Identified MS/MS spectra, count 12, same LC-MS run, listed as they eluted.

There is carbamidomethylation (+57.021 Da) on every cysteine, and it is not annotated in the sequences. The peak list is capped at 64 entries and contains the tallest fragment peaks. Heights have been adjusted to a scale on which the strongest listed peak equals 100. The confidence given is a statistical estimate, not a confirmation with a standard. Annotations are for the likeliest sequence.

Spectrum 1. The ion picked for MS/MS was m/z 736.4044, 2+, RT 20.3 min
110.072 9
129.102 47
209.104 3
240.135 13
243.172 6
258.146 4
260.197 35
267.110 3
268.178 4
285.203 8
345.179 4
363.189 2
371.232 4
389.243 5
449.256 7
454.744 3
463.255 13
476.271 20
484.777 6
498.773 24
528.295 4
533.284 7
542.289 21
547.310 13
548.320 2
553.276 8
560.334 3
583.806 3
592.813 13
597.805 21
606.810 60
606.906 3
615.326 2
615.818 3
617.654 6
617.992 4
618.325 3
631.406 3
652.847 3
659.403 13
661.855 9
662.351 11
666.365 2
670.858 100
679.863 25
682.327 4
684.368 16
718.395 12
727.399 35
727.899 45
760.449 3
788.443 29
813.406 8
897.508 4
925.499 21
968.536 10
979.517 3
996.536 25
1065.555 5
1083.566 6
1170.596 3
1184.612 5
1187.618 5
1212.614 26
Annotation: 260.197 = y2, 389.243 = y3, 476.271 = y4, 547.310 = y5, 684.368 = y6, 813.406 = y7, 285.203 = b2, 560.334 = b4, 659.403 = b5, 788.443 = b6, 925.499 = b7, 463.255 = b7(2+), 996.536 = b8, 498.773 = b8(2+), 1083.566 = b9, 542.289 = b9(2+), 1212.614 = b10, 606.810 = b10(2+), 670.858 = b11(2+), 243.172 = y2-17, 371.232 = y3-18, 268.178 = b2-17, 454.744 = b7-17(2+), 979.517 = b8-17, 1065.555 = b9-18, 533.284 = b9-18(2+), 597.805 = b10-18(2+), 661.855 = b11-18(2+), 662.351 = b11-17(2+), 631.406 = a5, 760.449 = a6, 897.508 = a7, 1184.612 = a10, 727.399 = precursor-18(2+), 727.899 = precursor-17(2+), 209.104 = internal-HA, 240.135 = internal-EK-18, 258.146 = internal-EK, 267.110 = internal-EH, 345.179 = internal-SEK, 110.072 = immonium H
Assignment: KRQFVEHASEKL
Posterior probability: 99%
Precursor error: -0.0 ppm
Matched intensity: 78%

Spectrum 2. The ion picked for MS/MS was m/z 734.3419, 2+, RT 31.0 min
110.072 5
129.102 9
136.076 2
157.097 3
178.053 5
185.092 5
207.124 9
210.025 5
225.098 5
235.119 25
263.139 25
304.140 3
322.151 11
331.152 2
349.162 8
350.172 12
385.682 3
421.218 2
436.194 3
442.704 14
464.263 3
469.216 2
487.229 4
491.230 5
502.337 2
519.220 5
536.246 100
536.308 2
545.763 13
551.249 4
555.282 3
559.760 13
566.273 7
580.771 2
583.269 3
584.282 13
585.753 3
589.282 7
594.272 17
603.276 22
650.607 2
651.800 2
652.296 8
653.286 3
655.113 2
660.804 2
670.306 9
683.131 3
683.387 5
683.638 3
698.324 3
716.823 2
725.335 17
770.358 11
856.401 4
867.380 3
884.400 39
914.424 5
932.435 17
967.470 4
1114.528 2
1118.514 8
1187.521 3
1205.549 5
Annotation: 263.139 = y2, 350.172 = y3, 487.229 = y4, 584.282 = y5, 698.324 = y6, 932.435 = y8, 421.218 = b3, 536.246 = b4, 770.358 = b6, 385.682 = b6(2+), 884.400 = b7, 442.704 = b7(2+), 491.230 = b8(2+), 1118.514 = b9, 559.760 = b9(2+), 1205.549 = b10, 603.276 = b10(2+), 651.800 = b11(2+), 469.216 = y4-18, 566.273 = y5-18, 914.424 = y8-18, 519.220 = b4-17, 867.380 = b7-17, 551.249 = b9-17(2+), 594.272 = b10-18(2+), 856.401 = a7, 725.335 = precursor-18(2+), 157.097 = internal-SP-28, 185.092 = internal-SP, 207.124 = internal-PH-28, 225.098 = internal-HS, 235.119 = internal-PH, 304.140 = internal-PHS-18, 322.151 = internal-PHS, 349.162 = internal-PHN, 436.194 = internal-NPHS, 583.269 = internal-PHNPH, 670.306 = internal-PHNPHS, 110.072 = immonium H, 136.076 = immonium Y
Assignment: RYTDPHNPHSPF
Posterior probability: 99%
Precursor error: +0.1 ppm
Matched intensity: 82%

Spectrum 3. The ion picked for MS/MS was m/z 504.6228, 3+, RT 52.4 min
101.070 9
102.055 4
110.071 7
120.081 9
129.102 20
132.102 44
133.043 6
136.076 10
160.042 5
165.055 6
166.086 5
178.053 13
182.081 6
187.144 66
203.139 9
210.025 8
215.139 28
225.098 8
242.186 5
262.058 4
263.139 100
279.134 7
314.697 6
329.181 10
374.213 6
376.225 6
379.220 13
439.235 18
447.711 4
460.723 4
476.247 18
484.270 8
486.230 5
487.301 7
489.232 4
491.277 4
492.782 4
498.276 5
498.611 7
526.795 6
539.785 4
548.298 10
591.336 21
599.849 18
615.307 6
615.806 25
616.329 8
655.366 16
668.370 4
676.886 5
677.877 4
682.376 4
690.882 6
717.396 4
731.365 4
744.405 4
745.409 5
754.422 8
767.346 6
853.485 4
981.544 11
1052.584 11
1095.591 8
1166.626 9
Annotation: 132.102 = y1, 203.139 = y2, 215.139 = b2, 329.181 = b3, 591.336 = b11(2+), 655.366 = b12(2+), 690.882 = b13(2+), 682.376 = b13-17(2+), 187.144 = a2, 101.070 = immonium Q
Assignment: TINPAKRITADQAL
Posterior probability: 90%
Precursor error: -0.1 ppm
Matched intensity: 30%

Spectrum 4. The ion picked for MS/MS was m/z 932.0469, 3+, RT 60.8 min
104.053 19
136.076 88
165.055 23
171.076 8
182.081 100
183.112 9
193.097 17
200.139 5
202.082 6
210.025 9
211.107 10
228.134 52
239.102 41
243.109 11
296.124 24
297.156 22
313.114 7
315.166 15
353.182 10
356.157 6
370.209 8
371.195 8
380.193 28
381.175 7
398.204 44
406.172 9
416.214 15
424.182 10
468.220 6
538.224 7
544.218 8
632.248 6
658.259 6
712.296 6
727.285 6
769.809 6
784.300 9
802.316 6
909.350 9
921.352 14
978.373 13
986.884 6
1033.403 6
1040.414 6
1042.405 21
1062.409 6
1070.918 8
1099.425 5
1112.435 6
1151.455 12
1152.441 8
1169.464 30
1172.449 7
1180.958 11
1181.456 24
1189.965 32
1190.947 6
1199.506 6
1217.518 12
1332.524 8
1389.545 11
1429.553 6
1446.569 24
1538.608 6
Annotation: 182.081 = y1, 239.102 = y2, 296.124 = y3, 424.182 = y4, 538.224 = y5, 784.300 = y7, 1112.435 = y10, 1169.464 = y11, 1332.524 = y12, 1389.545 = y13, 1446.569 = y14, 1189.965 = y26(2+), 228.134 = b2, 315.166 = b3, 416.214 = b4, 1217.518 = b15, 406.172 = y4-18, 1151.455 = y11-18, 1152.441 = y11-17, 658.259 = y12-17(2+), 1429.553 = y14-17, 909.350 = y19-18(2+), 1180.958 = y26-18(2+), 1181.456 = y26-17(2+), 211.107 = b2-17, 297.156 = b3-18, 398.204 = b4-18, 1199.506 = b15-18, 200.139 = a2, 202.082 = internal-NS, 243.109 = internal-NQ, 356.157 = internal-PGGGS, 104.053 = immonium M, 136.076 = immonium Y
Assignment: LNSTPGGGSGMGGSGMGGYGRDGMDNQGGY
Posterior probability: 99%
Precursor error: +0.4 ppm
Matched intensity: 71%

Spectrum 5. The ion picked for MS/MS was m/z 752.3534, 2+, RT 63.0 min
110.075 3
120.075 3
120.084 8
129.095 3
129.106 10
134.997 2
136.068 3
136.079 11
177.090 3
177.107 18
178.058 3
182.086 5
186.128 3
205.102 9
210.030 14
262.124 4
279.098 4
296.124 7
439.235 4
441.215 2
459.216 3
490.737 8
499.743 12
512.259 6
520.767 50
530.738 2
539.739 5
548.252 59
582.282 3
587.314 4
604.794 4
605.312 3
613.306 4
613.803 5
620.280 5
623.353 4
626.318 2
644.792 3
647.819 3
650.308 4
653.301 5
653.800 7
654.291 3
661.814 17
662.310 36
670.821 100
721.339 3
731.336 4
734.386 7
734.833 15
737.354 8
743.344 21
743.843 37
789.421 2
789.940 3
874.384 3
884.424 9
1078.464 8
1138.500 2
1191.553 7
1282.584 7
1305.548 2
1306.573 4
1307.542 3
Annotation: 296.124 = y2, 737.354 = y6, 884.424 = y7, 520.767 = y8(2+), 650.308 = y11(2+), 620.280 = b6, 490.737 = b9(2+), 548.252 = b10(2+), 604.794 = b11(2+), 661.814 = b12(2+), 279.098 = y2-17, 512.259 = y8-17(2+), 1282.584 = y11-17, 1078.464 = b10-17, 539.739 = b10-17(2+), 1191.553 = b11-17, 653.301 = b12-17(2+), 743.344 = precursor-18(2+), 743.843 = precursor-17(2+), 653.800 = b12-17(2+)+i
Assignment: GFGSDRFGRDLNY
Posterior probability: 99%
Precursor error: +1.3 ppm
Matched intensity: 45%

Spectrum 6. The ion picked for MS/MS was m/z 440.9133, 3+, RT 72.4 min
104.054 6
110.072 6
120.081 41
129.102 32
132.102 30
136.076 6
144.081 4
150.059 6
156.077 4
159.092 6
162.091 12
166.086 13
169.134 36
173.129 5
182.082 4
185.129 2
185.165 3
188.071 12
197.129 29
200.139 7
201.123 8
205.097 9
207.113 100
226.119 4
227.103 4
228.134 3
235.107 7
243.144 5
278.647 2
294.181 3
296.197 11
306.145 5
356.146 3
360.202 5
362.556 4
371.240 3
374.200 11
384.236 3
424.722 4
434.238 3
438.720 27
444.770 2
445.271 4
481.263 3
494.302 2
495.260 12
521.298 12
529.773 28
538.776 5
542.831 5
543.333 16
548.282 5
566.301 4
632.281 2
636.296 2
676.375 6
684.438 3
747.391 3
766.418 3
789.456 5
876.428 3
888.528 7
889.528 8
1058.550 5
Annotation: 132.102 = y1, 228.134 = b2, 384.236 = b3, 521.298 = b4, 747.391 = b6, 374.200 = b6(2+), 876.428 = b7, 438.720 = b7(2+), 495.260 = b8(2+), 538.776 = b9(2+), 1058.550 = b9-18, 529.773 = b9-18(2+), 200.139 = a2, 356.146 = internal-PEE, 110.072 = immonium H
Assignment: NIRHPEELSLL
Posterior probability: 99%
Precursor error: -1.3 ppm
Matched intensity: 25%
Likely interfering peptide: SFPVVIKNKTW, 3+, precursor 440.26. Ions: 205.097 = y1, 235.107 = b2, 306.145 = y2, 434.238 = y3, 548.282 = y4, 676.375 = y5, 888.528 = y7

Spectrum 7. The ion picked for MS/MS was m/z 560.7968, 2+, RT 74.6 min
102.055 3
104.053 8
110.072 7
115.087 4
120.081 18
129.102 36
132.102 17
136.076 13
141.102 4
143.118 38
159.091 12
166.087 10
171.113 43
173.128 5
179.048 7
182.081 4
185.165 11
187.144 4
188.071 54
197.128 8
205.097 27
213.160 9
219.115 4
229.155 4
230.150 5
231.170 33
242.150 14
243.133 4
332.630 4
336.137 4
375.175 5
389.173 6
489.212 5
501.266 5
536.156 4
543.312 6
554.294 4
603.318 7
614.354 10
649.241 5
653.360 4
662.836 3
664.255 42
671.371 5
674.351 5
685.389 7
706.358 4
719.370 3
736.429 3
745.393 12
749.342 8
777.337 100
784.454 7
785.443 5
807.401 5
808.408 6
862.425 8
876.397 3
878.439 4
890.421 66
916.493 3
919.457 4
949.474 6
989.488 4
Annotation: 132.102 = y1, 231.170 = y2, 664.255 = b6, 332.630 = b6(2+), 777.337 = b7, 389.173 = b7(2+), 890.421 = b8, 989.488 = b9, 213.160 = y2-18, 749.342 = a7, 862.425 = a8, 242.150 = internal-GAI
Assignment: KCCSGAIIVL
Posterior probability: 90%
Precursor error: +0.9 ppm
Matched intensity: 39%

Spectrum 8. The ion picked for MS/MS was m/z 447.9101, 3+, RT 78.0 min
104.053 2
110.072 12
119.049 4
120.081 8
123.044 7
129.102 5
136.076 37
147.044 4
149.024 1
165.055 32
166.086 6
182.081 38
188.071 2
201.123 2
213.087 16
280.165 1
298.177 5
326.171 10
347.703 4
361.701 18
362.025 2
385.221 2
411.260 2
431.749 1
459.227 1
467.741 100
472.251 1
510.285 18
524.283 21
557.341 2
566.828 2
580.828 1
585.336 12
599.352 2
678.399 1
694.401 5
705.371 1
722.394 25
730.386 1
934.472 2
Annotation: 182.081 = y1, 385.221 = b3, 472.251 = b4, 585.336 = b5, 722.394 = b6, 361.701 = b6(2+), 934.472 = b8, 467.741 = b8(2+), 524.283 = b9(2+), 580.828 = b10(2+), 705.371 = b6-17, 459.227 = b8-17(2+), 557.341 = a5, 694.401 = a6, 201.123 = internal-SL, 213.087 = internal-PD, 326.171 = internal-PDL, 110.072 = immonium H, 136.076 = immonium Y
Assignment: RLDSLHPDLIY
Posterior probability: 99%
Precursor error: -0.3 ppm
Matched intensity: 73%

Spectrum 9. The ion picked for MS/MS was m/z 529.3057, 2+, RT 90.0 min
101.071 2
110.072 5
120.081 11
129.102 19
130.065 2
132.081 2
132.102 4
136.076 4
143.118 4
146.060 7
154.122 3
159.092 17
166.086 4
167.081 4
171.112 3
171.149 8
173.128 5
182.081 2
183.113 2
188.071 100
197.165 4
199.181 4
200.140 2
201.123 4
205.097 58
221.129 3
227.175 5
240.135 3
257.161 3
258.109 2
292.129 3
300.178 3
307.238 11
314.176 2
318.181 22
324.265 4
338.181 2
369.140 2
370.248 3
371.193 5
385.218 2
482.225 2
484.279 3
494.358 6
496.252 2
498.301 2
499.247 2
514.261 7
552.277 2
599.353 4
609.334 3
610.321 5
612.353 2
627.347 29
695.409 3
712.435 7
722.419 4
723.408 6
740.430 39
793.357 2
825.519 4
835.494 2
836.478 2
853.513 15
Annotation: 205.097 = y1, 318.181 = y2, 257.161 = b2, 385.218 = b3, 514.261 = b4, 627.347 = b5, 314.176 = b5(2+), 740.430 = b6, 853.513 = b7, 240.135 = b2-17, 496.252 = b4-18, 609.334 = b5-18, 610.321 = b5-17, 722.419 = b6-18, 723.408 = b6-17, 599.353 = a5, 712.435 = a6, 825.519 = a7, 199.181 = internal-II-28, 227.175 = internal-II, 258.109 = internal-QE, 371.193 = internal-QEI, 484.279 = internal-QEII, 499.247 = internal-QQEI, 101.071 = immonium Q, 159.092 = immonium W
Assignment: KQQEIILW
Posterior probability: 99%
Precursor error: +0.1 ppm
Matched intensity: 51%

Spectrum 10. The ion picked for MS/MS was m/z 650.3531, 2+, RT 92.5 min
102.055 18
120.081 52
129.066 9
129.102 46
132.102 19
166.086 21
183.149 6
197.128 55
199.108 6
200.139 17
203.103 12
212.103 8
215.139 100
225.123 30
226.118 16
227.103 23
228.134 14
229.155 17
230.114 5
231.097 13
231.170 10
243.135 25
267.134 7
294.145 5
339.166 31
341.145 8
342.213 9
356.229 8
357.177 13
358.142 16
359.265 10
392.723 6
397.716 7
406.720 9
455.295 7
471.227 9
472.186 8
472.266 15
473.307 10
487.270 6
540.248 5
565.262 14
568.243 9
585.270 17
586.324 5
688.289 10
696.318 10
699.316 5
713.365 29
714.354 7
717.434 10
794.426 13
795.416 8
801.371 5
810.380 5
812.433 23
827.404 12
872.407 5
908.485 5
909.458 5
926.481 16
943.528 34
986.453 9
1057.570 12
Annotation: 132.102 = y1, 231.170 = y2, 359.265 = y3, 473.307 = y4, 717.434 = y6, 943.528 = y8, 472.266 = y8(2+), 1057.570 = y9, 243.135 = b2, 357.177 = b3, 827.404 = b7, 455.295 = y4-18, 225.123 = b2-18, 339.166 = b3-18, 565.262 = b5-18, 810.380 = b7-17, 102.055 = a1, 215.139 = a2, 341.145 = internal-NPE, 342.213 = internal-NKV, 356.229 = internal-LNK, 358.142 = internal-PEM, 471.227 = internal-PEML, 472.186 = internal-NPEM, 487.270 = internal-MLNK, 585.270 = internal-PEMLN, 713.365 = internal-PEMLNK
Assignment: EINPEMLNKVL
Posterior probability: 99%
Precursor error: +0.9 ppm
Matched intensity: 50%

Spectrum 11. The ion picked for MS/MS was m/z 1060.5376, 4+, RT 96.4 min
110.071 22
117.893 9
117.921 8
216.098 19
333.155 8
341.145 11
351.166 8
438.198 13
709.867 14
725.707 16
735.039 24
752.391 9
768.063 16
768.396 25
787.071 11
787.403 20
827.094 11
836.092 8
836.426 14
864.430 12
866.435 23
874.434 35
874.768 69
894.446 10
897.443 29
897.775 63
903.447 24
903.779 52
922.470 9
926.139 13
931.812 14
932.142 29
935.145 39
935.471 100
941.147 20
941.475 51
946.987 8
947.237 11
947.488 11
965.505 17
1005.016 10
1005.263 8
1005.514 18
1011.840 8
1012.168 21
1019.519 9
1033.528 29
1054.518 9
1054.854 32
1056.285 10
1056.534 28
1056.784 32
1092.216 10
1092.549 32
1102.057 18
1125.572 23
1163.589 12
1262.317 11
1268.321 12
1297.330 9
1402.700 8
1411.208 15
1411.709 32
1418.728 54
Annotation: 351.166 = y3, 438.198 = y4, 752.391 = y7, 866.435 = y8, 965.505 = y9, 1418.728 = y13, 709.867 = y13(2+), 864.430 = b16(2+), 1005.016 = b19(2+), 1033.528 = b20(2+), 1102.057 = b21(2+), 735.039 = b21(3+), 768.063 = b22(3+), 787.071 = b23(3+), 836.092 = b24(3+), 874.434 = b25(3+), 903.447 = b26(3+), 1411.208 = b27(2+), 941.147 = b27(3+), 1011.840 = b29(3+), 1054.518 = b30(3+), 1092.216 = b31(3+), 333.155 = y3-18, 947.488 = y9-18, 1402.700 = b27-17(2+), 1056.285 = precursor-17(4+), 341.145 = internal-PDQ, 110.071 = immonium H, 768.396 = b22(3+)+i, 787.403 = b23(3+)+i, 836.426 = b24(3+)+i, 874.768 = b25(3+)+i, 903.779 = b26(3+)+i, 941.475 = b27(3+)+i, 1005.514 = b19(2+)+i, 1012.168 = b29(3+)+i, 1054.854 = b30(3+)+i, 1056.534 = precursor-17(4+)+i, 1056.784 = precursor-17(4+)+2i, 1092.549 = b31(3+)+i, 1411.709 = b27(2+)+i
Assignment: [+42.0106]-AATDIARQVGEGCRTVPLAGHVGFDSLPDQLVNKSVSQGF
Posterior probability: 90%
Precursor error: +0.8 ppm
Matched intensity: 65%

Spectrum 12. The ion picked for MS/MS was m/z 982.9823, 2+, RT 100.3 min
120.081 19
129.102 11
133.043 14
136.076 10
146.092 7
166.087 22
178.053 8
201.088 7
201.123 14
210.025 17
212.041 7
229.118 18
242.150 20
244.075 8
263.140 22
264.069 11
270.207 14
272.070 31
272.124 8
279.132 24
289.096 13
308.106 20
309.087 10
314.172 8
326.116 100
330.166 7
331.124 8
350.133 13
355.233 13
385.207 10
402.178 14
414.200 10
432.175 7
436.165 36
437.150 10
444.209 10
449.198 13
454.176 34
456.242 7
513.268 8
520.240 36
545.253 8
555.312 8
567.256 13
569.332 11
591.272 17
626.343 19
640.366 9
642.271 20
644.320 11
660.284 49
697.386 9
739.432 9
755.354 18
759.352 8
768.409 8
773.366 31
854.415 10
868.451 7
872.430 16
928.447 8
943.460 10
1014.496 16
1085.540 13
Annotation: 166.087 = y1, 326.116 = y2, 454.176 = y3, 567.256 = y4, 229.118 = b2, 330.166 = b3, 660.284 = b7, 773.366 = b8, 872.430 = b9, 943.460 = b10, 1014.496 = b11, 1085.540 = b12, 308.106 = y2-18, 436.165 = y3-18, 437.150 = y3-17, 642.271 = b7-18, 755.354 = b8-18, 854.415 = b9-18, 201.123 = a2, 201.088 = internal-AE, 242.150 = internal-LQ, 272.124 = internal-AAE, 289.096 = internal-QC, 314.172 = internal-AEI, 331.124 = internal-DSGA, 355.233 = internal-ILQ, 385.207 = internal-AAEI, 402.178 = internal-LQC, 120.081 = immonium F, 133.043 = immonium C(cam)
Assignment: DLTDSGAIVAAAAEILQCF
Posterior probability: 99%
Precursor error: -3.1 ppm
Matched intensity: 59%

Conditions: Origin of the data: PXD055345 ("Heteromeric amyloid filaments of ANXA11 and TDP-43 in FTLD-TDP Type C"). This one is from Homo sapiens. Experimental condition: material: prefrontal cortex, sarkosyl-insoluble filament extract; clinical group: FTLD-TDP type C; extract: sarkosyl-insoluble, chymotrypsin digest; fraction: 3. Digest: chymotrypsin. The measurements used Q Exactive Plus as the mass spectrometer and HCD for fragmentation.